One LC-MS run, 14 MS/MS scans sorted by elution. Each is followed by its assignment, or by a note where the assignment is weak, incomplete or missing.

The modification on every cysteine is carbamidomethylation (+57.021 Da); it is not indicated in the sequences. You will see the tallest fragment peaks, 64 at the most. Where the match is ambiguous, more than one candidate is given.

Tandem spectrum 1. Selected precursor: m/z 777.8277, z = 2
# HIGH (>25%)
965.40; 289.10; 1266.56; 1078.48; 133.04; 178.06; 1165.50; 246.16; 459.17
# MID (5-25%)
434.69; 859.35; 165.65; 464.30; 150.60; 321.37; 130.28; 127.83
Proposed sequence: CQTSIGCCQQNAK, 0.90
Modified residues: only the fixed ones
Precursor mass error: +1.5 ppm
Matched peaks: 133.04 is a1, 289.10 is b2, 459.17 is b4-H2O, 965.40 is y8, 1078.48 is y9, 1165.50 is y10, 1266.56 is y11

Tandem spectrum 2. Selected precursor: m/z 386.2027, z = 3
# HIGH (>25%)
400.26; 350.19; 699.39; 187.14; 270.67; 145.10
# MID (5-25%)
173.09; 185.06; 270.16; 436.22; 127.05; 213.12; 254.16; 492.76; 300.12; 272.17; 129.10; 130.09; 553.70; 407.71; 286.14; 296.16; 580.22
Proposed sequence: ATIGDPSDPRK, 0.99
Modified residues: none
Precursor mass error: -1.8 ppm
Matched peaks: 129.10 is y1-H2O, 130.09 is y1-NH3, 145.10 is a2, 173.09 is b2, 254.16 is int. PR, 286.14 is int. IGD, 300.12 is int. DPS, 350.19 is y6^2+, 400.26 is y3, 407.71 is y7^2+, 436.22 is y8^2+, 492.76 is y9^2+, 699.39 is y6

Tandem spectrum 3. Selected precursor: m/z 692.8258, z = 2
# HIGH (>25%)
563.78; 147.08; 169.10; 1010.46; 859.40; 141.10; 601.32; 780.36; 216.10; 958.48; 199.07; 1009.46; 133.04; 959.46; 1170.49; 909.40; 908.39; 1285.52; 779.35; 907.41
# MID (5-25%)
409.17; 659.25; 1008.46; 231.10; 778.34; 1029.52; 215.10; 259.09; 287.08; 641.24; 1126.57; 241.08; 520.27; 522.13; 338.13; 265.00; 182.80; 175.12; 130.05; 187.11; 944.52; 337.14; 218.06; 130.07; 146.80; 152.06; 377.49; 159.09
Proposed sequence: EEPAVEEPVEEK, 0.90
Modified residues: none
Precursor mass error: -2.5 ppm
Matched peaks: 231.10 is a2, 241.08 is b2-H2O, 259.09 is b2, 338.13 is b3-H2O, 409.17 is b4-H2O, 563.78 is y10^2+, 601.32 is y5, 859.40 is y7, 958.48 is y8, 1029.52 is y9, 1126.57 is y10

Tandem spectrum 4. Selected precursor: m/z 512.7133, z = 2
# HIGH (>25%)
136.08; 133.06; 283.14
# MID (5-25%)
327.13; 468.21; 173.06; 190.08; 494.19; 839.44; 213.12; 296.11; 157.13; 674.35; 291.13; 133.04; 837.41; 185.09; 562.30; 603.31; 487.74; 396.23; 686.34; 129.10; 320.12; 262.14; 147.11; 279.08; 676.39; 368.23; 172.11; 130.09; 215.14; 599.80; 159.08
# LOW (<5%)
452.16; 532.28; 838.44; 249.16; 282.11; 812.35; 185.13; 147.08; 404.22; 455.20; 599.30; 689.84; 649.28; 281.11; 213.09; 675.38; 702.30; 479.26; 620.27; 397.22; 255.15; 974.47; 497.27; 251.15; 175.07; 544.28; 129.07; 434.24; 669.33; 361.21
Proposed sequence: DPYM[Oxidation]FHQA, 0.25
Matched peaks: 136.08 is immonium Y, 185.09 is a2, 213.09 is b2, 455.20 is y7^2+, 649.28 is y5, 812.35 is y6

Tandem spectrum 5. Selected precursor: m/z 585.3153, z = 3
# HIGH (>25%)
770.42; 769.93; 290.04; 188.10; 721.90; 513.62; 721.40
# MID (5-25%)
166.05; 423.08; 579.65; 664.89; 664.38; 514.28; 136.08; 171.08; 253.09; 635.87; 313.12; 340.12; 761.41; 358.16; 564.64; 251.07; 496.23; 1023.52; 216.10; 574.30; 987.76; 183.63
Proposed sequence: NTPNGNQLQITEIRR, 0.90
Modified residues: none
Precursor mass error: +0.6 ppm
Matched peaks: 188.10 is a2, 216.10 is b2, 513.62 is y13^3+, 579.65 is precursor-NH3^3+, 635.87 is y10^2+, 664.38 is y11^2+, 721.40 is y12^2+, 721.90 is y12^2+ 13C, 761.41 is y13-NH3^2+, 769.93 is y13^2+, 770.42 is y13^2+ 13C

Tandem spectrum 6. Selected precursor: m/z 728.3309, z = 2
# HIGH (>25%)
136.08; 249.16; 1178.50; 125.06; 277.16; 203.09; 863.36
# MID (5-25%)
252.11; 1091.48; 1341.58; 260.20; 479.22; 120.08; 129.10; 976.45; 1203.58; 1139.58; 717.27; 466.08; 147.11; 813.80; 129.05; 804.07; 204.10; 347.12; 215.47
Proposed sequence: IYSDIDDEEDIK at M+1, 0.99
Modified residues: none
Matched peaks: 129.10 is y1-H2O, 136.08 is immonium Y, 147.11 is y1, 249.16 is a2, 260.20 is y2, 277.16 is b2, 479.22 is b4, 863.36 is y7, 976.45 is y8, 1091.48 is y9, 1178.50 is y10, 1341.58 is y11

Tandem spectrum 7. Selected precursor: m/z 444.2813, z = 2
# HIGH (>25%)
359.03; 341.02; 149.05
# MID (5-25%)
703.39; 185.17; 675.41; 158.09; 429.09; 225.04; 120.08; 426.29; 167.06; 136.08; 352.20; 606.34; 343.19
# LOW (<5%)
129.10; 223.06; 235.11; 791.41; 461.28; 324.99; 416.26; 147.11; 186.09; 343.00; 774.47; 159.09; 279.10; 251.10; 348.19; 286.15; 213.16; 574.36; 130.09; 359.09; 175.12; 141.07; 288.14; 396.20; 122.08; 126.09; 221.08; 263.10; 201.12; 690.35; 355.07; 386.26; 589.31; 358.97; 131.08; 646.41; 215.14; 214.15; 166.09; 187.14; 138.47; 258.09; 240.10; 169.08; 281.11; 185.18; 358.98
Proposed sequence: IVTILSNK, 0.90
Modified residues: none
Precursor mass error: -0.8 ppm
Matched peaks: 129.10 is y1-H2O, 130.09 is y1-NH3, 147.11 is y1, 185.17 is a2, 213.16 is b2, 348.19 is y3, 461.28 is y4, 574.36 is y5, 675.41 is y6, 774.47 is y7

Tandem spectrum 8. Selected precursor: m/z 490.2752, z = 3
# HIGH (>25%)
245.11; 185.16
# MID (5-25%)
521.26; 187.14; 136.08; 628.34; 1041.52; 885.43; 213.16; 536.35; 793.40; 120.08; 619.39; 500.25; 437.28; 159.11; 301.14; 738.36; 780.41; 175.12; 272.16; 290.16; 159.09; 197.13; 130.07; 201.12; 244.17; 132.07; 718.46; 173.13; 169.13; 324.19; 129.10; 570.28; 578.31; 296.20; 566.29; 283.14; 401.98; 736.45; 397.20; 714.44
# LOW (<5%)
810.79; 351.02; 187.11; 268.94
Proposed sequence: IVTIGVFTHHTSR at M+1, 0.99
Modified residues: none
Matched peaks: 120.08 is immonium F, 175.12 is y1, 185.16 is a2, 213.16 is b2, 272.16 is int. TIG, 296.20 is b3-H2O, 500.25 is y4, 521.26 is y9^2+, 628.34 is y11^2+, 738.36 is y6, 885.43 is y7, 1041.52 is y9

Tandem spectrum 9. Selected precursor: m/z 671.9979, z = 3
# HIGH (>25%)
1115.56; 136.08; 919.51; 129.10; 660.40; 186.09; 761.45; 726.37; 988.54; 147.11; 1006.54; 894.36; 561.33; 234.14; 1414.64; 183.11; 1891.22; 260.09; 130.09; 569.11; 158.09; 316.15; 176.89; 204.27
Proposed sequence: ANSFTNSGDLSGTTVDVLSK at M+1, 0.90
Modified residues: none
Matched peaks: 129.10 is y1-H2O, 130.09 is y1-NH3, 147.11 is y1, 158.09 is a2, 186.09 is b2, 234.14 is y2, 260.09 is int. SGD, 561.33 is y5, 660.40 is y6, 761.45 is y7, 894.36 is b9, 919.51 is y9, 988.54 is y10-H2O, 1006.54 is y10

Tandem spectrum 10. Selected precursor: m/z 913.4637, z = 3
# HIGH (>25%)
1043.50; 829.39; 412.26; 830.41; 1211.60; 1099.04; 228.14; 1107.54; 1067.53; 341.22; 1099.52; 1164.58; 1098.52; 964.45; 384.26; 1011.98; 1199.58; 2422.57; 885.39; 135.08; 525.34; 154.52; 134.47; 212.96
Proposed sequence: AGVLAIQSAGNVPM[Oxidation]AMHQTESAAQLAR, 0.60; or AGVLAIQSAGNVPMAM[Oxidation]HQTESAAQLAR, 0.25
Same sequence; the site is what is uncertain.
Matched peaks (top candidate): 228.14 is b3, 341.22 is b4, 384.26 is a5, 412.26 is b5, 525.34 is b6, 829.39 is y15^2+, 964.45 is y18^2+, 1011.98 is b20^2+, 1043.50 is y20^2+, 1098.52 is y21-H2O^2+, 1107.54 is y21^2+, 1199.58 is y23^2+, 1211.60 is y11

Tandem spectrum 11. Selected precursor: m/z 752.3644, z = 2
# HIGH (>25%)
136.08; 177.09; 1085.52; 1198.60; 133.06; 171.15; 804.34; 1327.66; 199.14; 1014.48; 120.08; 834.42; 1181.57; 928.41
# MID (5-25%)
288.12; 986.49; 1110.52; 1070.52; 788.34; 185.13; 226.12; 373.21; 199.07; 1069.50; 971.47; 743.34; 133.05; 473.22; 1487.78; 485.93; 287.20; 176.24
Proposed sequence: AGYNFNHPLALESA, 0.90
Modified residues: none
Precursor mass error: -0.8 ppm
Matched peaks: 120.08 is immonium F, 136.08 is immonium Y, 177.09 is y2, 185.13 is int. LA, 288.12 is y3-H2O, 804.34 is b7, 986.49 is a9, 1014.48 is b9, 1085.52 is b10, 1181.57 is b11-NH3, 1198.60 is b11, 1327.66 is b12

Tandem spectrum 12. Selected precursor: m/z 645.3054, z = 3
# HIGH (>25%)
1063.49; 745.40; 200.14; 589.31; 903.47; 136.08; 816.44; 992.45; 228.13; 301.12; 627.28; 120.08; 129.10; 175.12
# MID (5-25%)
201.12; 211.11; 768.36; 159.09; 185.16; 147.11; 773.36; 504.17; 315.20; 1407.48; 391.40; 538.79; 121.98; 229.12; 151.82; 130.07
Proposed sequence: VQETWEQESAGVEVWR at M+1, 0.85
Modified residues: none
Matched peaks: 159.09 is immonium W, 175.12 is y1, 200.14 is a2, 201.12 is int. VE-CO, 211.11 is b2-NH3, 228.13 is b2, 229.12 is int. VE, 589.31 is y4, 627.28 is b5-NH3, 745.40 is y6, 773.36 is b6, 816.44 is y7, 903.47 is y8

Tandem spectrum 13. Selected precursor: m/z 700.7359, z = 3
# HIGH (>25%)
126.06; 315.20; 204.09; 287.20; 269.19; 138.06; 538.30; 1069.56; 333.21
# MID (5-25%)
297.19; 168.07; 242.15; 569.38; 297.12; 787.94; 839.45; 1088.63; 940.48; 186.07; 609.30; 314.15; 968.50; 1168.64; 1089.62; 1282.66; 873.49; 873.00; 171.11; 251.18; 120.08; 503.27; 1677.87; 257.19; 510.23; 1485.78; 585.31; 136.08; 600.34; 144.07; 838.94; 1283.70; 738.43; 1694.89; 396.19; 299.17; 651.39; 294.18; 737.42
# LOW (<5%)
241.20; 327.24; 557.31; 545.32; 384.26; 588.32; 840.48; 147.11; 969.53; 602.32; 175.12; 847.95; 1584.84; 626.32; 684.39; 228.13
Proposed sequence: LGALGITASVQPVHADPAILR at M+1, 0.85
Modified residues: none
Matched peaks: 171.11 is b2, 175.12 is y1, 242.15 is b3, 384.26 is y3-NH3, 569.38 is y5, 600.34 is y11-NH3^2+, 684.39 is y6, 737.42 is y14^2+, 787.94 is y15^2+, 873.00 is y17^2+, 1088.63 is y10

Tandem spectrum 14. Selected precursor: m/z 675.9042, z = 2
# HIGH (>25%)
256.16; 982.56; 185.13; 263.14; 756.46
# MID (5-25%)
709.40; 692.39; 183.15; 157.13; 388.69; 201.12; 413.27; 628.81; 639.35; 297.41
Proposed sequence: ALALPEPVQALTK, 0.90
Modified residues: none
Precursor mass error: +1.5 ppm
Matched peaks: 157.13 is a2, 185.13 is b2, 256.16 is b3, 692.39 is b7, 756.46 is y7, 982.56 is y9

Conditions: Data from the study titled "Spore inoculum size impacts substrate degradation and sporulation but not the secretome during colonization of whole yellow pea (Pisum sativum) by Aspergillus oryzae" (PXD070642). Organisms in this study: Lathyrus oleraceus and Aspergillus oryzae RIB40. Aqueous extracts of colonized peas; SDC lysis, TCEP/CAA reduction-alkylation, Lys-C/trypsin digestion, C18 cleanup; nanoLC C18 85 min gradient, Orbitrap Exploris 480 DDA HCD, technical triplicates. The sample: material: aqueous extract of colonized pea; time: 7 days; medium: whole yellow pea (solid-state fermentation). Protein digestion was performed with trypsin. Instrument | Orbitrap Exploris 480.